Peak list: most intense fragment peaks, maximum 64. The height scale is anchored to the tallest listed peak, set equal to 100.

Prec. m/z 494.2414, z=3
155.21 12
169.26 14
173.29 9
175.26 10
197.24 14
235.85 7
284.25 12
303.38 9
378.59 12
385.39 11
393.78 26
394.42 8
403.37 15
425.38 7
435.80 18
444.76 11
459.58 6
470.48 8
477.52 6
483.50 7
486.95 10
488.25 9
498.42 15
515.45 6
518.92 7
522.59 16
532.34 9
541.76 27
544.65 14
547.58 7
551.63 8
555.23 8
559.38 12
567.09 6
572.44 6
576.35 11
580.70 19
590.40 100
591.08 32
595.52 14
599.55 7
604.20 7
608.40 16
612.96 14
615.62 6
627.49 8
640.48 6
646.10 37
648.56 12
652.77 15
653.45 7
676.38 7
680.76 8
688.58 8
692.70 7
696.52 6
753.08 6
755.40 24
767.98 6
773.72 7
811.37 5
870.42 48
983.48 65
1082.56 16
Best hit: ATEPVIDC[+57.0215]YEKR (confidence 99%)
Share of listed intensity explained: 45%
Bond coverage: 7 of 11
From protein: Adenylate kinase isoenzyme 1 (AK1, A0A6J0TPN0)
Location: 157-168
Taxon: Pogona vitticeps
Residues whose order the peaks leave open: A1-E3, C8-E10
Fragment ions:
155.21 12 b2-H2O
169.26 14 unknown
173.29 9 unknown
175.26 10 y1
197.24 14 unknown
235.85 7 unknown
284.25 12 b3-H2O
303.38 9 y2
378.59 12 unknown
385.39 11 unknown
393.78 26 unknown
394.42 8 unknown
403.37 15 unknown
425.38 7 unknown
435.80 18 y6 2+
444.76 11 unknown
459.58 6 unknown
470.48 8 unknown
477.52 6 unknown
483.50 7 unknown
486.95 10 unknown
488.25 9 precursor-H2O 3+
498.42 15 b5
515.45 6 unknown
518.92 7 unknown
522.59 16 unknown
532.34 9 unknown
541.76 27 y8 2+
544.65 14 unknown
547.58 7 unknown
551.63 8 unknown
555.23 8 unknown
559.38 12 unknown
567.09 6 unknown
572.44 6 unknown
576.35 11 unknown
580.70 19 unknown
590.40 100 y9 2+
591.08 32 unknown
595.52 14 unknown
599.55 7 unknown
604.20 7 unknown
608.40 16 unknown
612.96 14 unknown
615.62 6 unknown
627.49 8 unknown
640.48 6 unknown
646.10 37 y10-H2O 2+
648.56 12 unknown
652.77 15 unknown
653.45 7 unknown
676.38 7 unknown
680.76 8 unknown
688.58 8 unknown
692.70 7 unknown
696.52 6 y11-H2O 2+
753.08 6 unknown
755.40 24 y5
767.98 6 unknown
773.72 7 unknown
811.37 5 unknown
870.42 48 y6
983.48 65 y7
1082.56 16 y8

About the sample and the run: Organism: Pogona vitticeps. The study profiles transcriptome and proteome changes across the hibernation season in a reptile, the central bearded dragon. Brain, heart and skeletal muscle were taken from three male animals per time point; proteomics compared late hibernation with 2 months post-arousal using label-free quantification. Enzyme used for proteolysis: trypsin. Analysis was carried out on Orbitrap Fusion Lumos. Fragment masses are of low resolution, good to about 0.5 m/z.